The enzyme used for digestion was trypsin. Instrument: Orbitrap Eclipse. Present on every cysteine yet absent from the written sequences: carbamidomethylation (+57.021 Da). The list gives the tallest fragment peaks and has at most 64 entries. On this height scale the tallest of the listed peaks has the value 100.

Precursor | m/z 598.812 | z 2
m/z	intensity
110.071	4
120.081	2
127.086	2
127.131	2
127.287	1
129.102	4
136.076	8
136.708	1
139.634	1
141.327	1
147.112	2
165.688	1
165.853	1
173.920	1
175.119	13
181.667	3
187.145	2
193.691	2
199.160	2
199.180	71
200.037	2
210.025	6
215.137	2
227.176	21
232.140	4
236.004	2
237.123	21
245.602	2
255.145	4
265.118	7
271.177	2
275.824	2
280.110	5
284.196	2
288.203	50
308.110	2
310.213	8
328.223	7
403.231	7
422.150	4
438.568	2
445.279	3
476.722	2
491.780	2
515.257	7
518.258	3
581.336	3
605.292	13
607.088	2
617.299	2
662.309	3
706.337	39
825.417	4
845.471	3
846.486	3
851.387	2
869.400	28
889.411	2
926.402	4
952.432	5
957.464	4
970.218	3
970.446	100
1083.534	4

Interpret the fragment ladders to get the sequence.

The precursor ion (m/z 598.812, charge 2+) has a neutral mass of 1195.609 Da.

y series, reading in from the C-terminus, initial value water plus a proton (19.018):
y1 175.119: +156.101 = R
y2 288.203: +113.084 = L/I
y3 403.231: +115.028 = D
y4 518.258: +115.027 = D
y5 605.292: +87.034 = S
y6 706.337: +101.045 = T
y7 869.400: +163.063 = Y
y8 970.446: +101.046 = T
y9 1083.534: +113.088 = L/I
Intact peptide (MH+) less the final y ion: 113.08 = L/I

b series from the N-terminal end, starting value H+ (1.007):
b2 227.176: +226.169 = possibly L/I + L/I
b3 328.223: +101.047 = T

LITYTSDDIR, calculated mass 1195.608 Da, is the peptide that was matched. These steps cannot tell L from I.

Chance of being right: 99%
Ions assigned:
175.119 y1
288.203 y2
403.231 y3
518.258 y4
605.292 y5
706.337 y6
869.400 y7
970.446 y8
1083.534 y9
227.176 b2
328.223 b3
271.177 y2-NH3
851.387 y7-H2O
952.432 y8-H2O
476.722 y8-H2O^2+
310.213 b3-H2O
199.180 a2
187.145 IT-CO internal
215.137 IT internal
237.123 TY-CO internal
265.118 TY internal
136.076 Y immonium